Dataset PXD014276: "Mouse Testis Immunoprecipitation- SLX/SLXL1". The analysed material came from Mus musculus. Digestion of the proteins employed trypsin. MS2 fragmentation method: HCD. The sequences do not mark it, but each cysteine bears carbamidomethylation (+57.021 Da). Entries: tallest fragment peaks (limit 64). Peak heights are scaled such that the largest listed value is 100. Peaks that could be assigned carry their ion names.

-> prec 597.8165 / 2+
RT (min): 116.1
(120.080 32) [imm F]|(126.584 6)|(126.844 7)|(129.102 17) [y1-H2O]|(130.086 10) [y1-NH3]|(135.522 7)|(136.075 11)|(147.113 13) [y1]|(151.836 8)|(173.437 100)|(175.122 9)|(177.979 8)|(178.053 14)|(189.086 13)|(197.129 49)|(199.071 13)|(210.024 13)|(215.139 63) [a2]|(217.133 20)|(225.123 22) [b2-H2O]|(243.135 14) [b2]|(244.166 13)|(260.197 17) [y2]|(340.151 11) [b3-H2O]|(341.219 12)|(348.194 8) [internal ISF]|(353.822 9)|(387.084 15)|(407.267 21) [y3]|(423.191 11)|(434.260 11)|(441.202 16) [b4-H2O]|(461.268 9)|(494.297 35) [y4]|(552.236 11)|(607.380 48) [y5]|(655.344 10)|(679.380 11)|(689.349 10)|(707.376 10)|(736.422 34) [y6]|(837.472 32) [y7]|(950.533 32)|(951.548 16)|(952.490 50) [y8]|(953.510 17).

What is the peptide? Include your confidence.
#1 ELDTEISFLK	high